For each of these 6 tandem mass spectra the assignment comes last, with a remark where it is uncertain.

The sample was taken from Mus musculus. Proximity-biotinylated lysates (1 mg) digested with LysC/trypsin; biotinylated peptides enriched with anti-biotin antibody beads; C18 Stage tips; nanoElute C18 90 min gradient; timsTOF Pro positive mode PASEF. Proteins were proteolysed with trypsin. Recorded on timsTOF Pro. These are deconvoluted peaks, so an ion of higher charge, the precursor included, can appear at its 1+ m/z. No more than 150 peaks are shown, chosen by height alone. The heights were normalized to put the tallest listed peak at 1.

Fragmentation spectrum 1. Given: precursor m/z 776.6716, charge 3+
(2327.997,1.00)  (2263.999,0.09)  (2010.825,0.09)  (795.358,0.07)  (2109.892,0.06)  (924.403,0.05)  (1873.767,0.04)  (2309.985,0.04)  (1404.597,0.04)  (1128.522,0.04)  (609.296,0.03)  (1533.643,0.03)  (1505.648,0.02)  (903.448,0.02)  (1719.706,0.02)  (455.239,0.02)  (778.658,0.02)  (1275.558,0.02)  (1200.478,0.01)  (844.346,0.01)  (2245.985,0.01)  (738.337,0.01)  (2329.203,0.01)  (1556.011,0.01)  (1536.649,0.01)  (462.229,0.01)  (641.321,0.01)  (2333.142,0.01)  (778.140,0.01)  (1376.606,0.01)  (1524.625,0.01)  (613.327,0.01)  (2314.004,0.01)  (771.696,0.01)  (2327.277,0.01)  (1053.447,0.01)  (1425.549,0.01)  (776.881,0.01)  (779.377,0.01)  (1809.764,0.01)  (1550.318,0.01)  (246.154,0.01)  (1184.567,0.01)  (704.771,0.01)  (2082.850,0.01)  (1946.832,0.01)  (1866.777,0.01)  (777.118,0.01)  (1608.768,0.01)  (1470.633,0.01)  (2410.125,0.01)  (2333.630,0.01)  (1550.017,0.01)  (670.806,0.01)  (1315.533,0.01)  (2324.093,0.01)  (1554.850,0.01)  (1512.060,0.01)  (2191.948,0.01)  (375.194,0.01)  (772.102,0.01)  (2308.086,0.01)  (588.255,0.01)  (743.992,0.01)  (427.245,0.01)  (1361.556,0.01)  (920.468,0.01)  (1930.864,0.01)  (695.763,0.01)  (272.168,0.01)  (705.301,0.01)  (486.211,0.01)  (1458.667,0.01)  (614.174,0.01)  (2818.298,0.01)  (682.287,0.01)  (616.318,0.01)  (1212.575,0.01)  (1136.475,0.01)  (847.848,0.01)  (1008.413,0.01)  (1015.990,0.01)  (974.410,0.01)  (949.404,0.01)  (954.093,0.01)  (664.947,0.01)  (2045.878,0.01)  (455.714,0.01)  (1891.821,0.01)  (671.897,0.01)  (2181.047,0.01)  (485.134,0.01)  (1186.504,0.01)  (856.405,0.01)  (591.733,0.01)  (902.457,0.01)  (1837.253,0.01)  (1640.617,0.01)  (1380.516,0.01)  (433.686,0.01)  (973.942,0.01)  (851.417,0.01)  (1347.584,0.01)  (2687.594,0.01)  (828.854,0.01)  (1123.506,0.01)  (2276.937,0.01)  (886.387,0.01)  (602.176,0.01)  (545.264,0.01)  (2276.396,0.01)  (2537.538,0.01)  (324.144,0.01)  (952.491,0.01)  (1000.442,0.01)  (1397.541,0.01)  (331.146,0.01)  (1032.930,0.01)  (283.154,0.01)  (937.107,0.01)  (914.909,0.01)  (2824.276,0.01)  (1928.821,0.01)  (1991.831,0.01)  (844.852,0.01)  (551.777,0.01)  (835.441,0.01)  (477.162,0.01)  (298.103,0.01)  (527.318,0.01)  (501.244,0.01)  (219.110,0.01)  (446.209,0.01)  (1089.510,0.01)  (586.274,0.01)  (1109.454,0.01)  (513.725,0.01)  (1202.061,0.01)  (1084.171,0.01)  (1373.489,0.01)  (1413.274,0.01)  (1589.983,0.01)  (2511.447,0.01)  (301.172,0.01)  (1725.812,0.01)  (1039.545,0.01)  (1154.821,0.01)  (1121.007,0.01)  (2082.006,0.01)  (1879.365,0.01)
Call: AFVHWYVGE[Dehydrated]GM[Oxidation]EEGEFSEAR - 85%; another sequence or form - 15%
Monoisotopic mass: 2326.9953 Da | Mass error: -1.0 ppm | Matched intensity: 76% | Measured neutral mass: 2326.993 Da
Annotated peaks:
mz,ion
246.154,y2
375.194,y3
462.229,y4
609.296,y5
738.337,y6
795.358,y7
924.403,y8
1053.447,y9
1200.478,y10
1425.549,y13
1524.625,y14
844.346,y15++
1873.767,y16
2010.825,y17
2109.892,y18
219.110,b2
455.239,b4
641.321,b5
903.448,b7
1128.522,b10
1275.558,b11
1404.597,b12
1533.643,b13
1719.706,b15
1866.777,b16
2082.850,b18
1136.475,y10-CH4SO
591.733,y10-H2O++
1361.556,y13-CH4SO
704.771,y13-NH3++
1809.764,y16-CH4SO
1946.832,y17-CH4SO
1032.930,b18-H2O++
427.245,a4
613.327,a5
1376.606,a12
1505.648,a13
2327.997,p
586.274,int. VHWY
844.852,y15++ isotope

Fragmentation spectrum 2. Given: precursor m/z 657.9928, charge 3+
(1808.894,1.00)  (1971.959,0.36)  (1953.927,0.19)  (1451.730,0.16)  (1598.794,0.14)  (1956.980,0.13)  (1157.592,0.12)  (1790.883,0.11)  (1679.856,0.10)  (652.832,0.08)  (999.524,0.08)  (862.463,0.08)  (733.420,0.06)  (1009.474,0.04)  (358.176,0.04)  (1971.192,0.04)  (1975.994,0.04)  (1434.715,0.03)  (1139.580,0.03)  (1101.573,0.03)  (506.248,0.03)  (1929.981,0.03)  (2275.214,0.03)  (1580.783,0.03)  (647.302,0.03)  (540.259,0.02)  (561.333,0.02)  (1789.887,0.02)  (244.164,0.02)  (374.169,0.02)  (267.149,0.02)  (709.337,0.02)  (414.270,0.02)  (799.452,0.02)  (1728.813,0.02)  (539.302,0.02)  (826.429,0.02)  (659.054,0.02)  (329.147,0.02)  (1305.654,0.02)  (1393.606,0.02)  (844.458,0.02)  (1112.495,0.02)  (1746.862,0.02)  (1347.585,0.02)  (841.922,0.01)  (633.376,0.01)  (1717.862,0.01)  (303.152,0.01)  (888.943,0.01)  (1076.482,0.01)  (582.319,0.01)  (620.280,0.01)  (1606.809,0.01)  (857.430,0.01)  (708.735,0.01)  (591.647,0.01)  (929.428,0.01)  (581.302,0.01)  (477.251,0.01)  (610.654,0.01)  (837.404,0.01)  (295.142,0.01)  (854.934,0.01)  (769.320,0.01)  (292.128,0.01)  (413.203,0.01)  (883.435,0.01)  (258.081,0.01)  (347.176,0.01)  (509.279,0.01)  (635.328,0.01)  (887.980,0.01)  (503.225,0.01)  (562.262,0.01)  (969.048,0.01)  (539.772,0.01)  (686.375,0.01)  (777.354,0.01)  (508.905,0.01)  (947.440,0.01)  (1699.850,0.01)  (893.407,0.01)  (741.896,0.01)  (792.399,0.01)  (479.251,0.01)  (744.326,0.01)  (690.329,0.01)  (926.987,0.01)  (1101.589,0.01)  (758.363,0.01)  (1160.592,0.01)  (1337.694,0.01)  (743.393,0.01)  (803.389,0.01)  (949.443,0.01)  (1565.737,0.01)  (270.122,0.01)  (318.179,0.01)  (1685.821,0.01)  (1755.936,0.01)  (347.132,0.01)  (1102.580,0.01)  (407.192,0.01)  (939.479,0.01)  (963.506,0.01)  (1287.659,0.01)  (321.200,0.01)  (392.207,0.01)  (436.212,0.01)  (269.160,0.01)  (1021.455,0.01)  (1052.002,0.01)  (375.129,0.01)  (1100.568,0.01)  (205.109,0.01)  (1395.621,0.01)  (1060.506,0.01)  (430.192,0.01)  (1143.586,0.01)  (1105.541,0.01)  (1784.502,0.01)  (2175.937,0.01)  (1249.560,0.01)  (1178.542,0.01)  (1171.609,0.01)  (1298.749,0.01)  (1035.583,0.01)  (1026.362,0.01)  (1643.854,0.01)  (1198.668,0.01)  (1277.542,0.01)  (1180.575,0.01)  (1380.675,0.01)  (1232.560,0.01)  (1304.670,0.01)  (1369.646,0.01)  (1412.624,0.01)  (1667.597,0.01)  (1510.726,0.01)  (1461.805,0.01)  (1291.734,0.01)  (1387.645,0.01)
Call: YQ[Ammonia-loss]VFFFGTHETAFLGPK - 65%; another sequence or form - 35%
Measured neutral mass: 1970.957 Da
Annotated peaks:
mz,ion
244.164,y2
414.270,y4
561.333,y5
733.420,y7
862.463,y8
999.524,y9
1100.568,y10
1157.592,y11
1304.670,y12
652.832,y12++
1451.730,y13
1598.794,y14
1808.894,y16
374.169,b3
620.280,b10++
1728.813,b15
844.458,y8-H2O
1139.580,y11-H2O
1434.715,y13-NH3
1580.783,y14-H2O
1679.856,y15-H2O
1790.883,y16-H2O
503.225,b4-H2O
1393.606,b12-H2O
1971.959,p
267.149,int. FF-CO
295.142,int. FF
318.179,int. FLG
358.176,int. Q[Ammonia-loss]VF

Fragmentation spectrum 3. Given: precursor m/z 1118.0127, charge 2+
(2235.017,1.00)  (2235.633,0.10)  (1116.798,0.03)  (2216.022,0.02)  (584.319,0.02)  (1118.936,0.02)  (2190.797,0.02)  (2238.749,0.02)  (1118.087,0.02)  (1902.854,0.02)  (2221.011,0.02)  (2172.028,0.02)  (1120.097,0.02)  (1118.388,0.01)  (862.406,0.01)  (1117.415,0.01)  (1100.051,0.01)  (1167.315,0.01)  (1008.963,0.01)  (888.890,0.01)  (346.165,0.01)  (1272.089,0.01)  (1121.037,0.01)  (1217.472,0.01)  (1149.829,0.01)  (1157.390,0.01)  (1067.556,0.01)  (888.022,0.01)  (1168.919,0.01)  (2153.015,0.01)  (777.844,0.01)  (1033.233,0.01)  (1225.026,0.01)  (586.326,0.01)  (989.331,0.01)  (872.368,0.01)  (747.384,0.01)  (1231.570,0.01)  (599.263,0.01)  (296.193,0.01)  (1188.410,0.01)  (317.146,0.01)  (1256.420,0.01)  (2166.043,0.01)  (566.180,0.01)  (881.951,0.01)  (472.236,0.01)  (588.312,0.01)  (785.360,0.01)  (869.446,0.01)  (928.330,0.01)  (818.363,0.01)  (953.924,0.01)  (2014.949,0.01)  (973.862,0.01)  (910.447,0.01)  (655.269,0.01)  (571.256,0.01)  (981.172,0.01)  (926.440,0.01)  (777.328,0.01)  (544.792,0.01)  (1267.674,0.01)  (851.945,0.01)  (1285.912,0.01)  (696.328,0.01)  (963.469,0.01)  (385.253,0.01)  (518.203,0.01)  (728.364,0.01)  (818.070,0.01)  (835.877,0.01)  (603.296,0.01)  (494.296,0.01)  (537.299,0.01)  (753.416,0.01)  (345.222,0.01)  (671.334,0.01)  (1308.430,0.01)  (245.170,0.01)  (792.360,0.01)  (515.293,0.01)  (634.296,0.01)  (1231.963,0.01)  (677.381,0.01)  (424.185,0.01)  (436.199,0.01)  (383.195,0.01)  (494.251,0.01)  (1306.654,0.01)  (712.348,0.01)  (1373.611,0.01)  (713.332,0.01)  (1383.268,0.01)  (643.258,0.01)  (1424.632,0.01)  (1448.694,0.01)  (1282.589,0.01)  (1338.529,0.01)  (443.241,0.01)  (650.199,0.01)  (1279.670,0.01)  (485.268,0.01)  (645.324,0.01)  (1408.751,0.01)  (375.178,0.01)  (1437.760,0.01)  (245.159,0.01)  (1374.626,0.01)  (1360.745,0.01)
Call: GYIHLYDLETGTC[Carbamidomethyl]IYM[Oxidation]NR - 60%; another sequence or form - 40%
Measured neutral mass: 2234.011 Da
Annotated peaks:
mz,ion
436.199,y3
599.263,y4
712.348,y5
872.368,y6
1373.611,y11
2014.949,y16
584.319,b5
747.384,b6
862.406,b7
603.296,b10++
2235.017,p

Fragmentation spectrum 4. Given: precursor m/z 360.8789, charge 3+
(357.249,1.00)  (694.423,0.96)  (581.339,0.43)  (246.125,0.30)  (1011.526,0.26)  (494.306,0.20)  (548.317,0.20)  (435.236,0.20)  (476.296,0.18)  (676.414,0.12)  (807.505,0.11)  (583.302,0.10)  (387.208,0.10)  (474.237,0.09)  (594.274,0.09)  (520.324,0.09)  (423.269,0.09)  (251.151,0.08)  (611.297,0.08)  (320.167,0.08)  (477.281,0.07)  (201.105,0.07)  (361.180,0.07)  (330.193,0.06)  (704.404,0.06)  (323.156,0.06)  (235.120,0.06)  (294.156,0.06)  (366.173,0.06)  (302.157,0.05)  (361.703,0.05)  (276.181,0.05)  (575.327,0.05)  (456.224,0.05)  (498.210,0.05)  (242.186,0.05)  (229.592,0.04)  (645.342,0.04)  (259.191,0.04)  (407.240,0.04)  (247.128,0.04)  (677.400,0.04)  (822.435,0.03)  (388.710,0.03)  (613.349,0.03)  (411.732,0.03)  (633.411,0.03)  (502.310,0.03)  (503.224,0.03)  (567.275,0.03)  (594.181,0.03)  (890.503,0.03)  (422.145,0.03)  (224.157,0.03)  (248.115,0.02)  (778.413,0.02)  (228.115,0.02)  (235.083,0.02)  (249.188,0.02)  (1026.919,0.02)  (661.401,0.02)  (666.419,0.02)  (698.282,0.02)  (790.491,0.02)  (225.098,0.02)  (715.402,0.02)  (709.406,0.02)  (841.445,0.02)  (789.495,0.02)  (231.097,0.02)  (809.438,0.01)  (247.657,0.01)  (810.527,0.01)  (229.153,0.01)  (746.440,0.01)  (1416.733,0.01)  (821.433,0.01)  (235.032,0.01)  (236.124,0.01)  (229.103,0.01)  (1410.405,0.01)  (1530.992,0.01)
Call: IC[Carbamidomethyl]ILSHPIK - 99%
Monoisotopic mass: 1079.6161 Da | Mass error: -1.2 ppm | Matched intensity: 60% | Measured neutral mass: 1079.615 Da | Termini: one end was not made by the enzyme
Annotated peaks:
mz,ion
357.249,y3
494.306,y4
247.657,y4++
581.339,y5
694.423,y6
807.505,y7
387.208,b3
821.433,b7
242.186,y2-H2O
476.296,y4-H2O
477.281,y4-NH3
676.414,y6-H2O
677.400,y6-NH3
789.495,y7-H2O
246.125,a2
225.098,int. SH
235.120,int. HP
435.236,int. LSHP
474.237,int. C[Carbamidomethyl]ILS
236.124,int. HP isotope
247.128,a2 isotope

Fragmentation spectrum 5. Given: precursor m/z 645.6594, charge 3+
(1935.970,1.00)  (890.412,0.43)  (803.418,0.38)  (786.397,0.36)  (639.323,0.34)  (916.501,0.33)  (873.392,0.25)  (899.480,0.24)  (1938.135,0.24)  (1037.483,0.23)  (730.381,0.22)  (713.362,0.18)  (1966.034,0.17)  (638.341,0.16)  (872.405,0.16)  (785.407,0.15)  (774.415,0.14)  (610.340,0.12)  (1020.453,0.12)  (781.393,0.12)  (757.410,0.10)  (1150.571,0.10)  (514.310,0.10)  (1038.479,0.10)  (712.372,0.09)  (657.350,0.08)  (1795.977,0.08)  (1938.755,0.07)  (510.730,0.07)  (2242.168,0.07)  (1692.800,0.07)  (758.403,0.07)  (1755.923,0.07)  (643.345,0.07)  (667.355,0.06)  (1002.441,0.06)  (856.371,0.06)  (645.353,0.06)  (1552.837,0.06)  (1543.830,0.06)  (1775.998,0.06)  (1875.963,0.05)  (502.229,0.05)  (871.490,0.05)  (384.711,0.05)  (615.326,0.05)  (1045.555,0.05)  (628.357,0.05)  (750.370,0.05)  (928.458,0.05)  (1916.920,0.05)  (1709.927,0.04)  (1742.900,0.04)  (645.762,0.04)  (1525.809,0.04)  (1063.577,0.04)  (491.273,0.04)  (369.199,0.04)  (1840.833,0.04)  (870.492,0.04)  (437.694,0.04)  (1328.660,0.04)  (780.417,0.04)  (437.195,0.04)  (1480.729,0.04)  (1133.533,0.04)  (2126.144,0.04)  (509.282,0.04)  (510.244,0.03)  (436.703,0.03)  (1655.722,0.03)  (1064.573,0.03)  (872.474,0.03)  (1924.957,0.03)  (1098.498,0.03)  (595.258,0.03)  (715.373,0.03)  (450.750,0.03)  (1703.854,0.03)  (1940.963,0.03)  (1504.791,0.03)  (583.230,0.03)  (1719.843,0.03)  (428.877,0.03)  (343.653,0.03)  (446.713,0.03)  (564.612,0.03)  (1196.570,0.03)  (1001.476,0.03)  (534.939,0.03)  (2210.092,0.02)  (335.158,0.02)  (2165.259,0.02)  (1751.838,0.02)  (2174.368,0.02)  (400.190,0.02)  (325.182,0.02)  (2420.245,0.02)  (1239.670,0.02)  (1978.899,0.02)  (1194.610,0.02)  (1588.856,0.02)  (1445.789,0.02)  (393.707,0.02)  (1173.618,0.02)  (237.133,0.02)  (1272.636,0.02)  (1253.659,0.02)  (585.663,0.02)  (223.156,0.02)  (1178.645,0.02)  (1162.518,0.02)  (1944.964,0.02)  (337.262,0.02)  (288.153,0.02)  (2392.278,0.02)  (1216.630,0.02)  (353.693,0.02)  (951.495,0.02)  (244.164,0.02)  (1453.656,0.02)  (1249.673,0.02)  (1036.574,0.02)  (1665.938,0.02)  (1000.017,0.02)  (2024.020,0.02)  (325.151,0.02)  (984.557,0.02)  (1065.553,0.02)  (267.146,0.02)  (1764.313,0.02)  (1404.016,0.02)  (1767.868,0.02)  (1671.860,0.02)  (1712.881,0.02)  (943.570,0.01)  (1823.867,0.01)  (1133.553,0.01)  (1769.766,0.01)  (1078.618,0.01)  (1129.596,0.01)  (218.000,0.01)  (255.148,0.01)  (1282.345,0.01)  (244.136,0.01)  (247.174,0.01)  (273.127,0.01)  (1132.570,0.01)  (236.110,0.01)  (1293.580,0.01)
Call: no reliable match
Measured neutral mass: 1933.956 Da

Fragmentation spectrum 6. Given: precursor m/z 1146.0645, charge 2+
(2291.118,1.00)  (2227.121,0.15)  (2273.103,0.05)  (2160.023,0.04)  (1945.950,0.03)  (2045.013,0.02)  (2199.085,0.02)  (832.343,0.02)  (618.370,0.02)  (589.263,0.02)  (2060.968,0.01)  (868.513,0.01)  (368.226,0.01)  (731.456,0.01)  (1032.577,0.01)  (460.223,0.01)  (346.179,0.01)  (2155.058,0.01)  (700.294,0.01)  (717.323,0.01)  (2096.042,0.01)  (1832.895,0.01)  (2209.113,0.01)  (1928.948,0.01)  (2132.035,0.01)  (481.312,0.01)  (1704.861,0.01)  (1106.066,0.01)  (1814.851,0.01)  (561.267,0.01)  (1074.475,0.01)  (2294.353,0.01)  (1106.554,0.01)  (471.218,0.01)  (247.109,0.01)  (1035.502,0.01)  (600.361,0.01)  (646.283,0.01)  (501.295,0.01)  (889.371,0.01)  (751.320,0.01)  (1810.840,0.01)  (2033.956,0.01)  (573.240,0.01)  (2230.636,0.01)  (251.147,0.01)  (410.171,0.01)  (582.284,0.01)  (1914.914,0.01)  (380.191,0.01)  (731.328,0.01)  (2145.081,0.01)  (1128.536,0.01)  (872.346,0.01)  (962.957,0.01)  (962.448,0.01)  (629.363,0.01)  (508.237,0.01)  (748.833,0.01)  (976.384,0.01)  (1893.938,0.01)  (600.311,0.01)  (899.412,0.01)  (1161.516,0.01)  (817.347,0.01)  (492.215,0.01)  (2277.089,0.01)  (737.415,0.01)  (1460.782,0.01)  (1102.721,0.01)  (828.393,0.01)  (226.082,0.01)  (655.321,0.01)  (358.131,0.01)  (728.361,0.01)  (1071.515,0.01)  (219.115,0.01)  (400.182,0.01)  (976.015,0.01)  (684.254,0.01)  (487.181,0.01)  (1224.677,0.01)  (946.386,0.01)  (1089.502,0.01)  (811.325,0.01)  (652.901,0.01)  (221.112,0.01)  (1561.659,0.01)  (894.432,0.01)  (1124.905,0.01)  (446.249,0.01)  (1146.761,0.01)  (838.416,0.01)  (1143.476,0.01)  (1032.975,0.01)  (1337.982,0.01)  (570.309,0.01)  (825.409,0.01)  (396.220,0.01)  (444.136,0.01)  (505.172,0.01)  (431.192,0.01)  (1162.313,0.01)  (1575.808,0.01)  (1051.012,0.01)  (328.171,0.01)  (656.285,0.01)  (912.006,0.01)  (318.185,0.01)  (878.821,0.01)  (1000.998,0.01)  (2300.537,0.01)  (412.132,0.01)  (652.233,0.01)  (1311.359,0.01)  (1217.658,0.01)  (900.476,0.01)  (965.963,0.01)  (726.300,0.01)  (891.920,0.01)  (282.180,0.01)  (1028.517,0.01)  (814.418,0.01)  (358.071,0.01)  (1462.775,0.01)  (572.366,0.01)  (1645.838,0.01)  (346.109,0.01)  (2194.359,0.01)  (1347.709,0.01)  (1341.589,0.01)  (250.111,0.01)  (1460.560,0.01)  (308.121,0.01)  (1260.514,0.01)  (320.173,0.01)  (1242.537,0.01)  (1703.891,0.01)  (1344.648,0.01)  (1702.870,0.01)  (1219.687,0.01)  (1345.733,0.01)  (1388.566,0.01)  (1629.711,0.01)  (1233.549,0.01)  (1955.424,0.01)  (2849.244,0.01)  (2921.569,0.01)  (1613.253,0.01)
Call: M[Oxidation]VVNEGADGGQSVYHIHLHVL - 90%
Monoisotopic mass: 2290.1165 Da | Mass error: -0.9 ppm | Matched intensity: 76% | Protein: Adenosine 5'-monophosphoramidase HINT1 (Hint1, P70349) | Location: 96-116 | Measured neutral mass: 2290.114 Da | Termini: one end was not made by the enzyme
Annotated peaks:
mz,ion
368.226,y3
481.312,y4
618.370,y5
731.456,y6
868.513,y7
1345.733,y11
1645.838,y15
1702.870,y16
1945.950,y18
2045.013,y19
247.109,b2
346.179,b3
460.223,b4
589.263,b5
646.283,b6
717.323,b7
832.343,b8
889.371,b9
946.386,b10
962.448,b18++
2060.968,b19
2160.023,b20
814.418,y15-H2O++
282.180,b3-CH4SO
328.171,b3-H2O
396.220,b4-CH4SO
582.284,b6-CH4SO
700.294,b7-NH3
872.346,b9-NH3
1143.476,b12-H2O
1242.537,b13-H2O
1071.515,b20-H2O++
219.115,a2
318.185,a3
561.267,a5
2132.035,a20
2291.118,p
962.957,b18++ isotope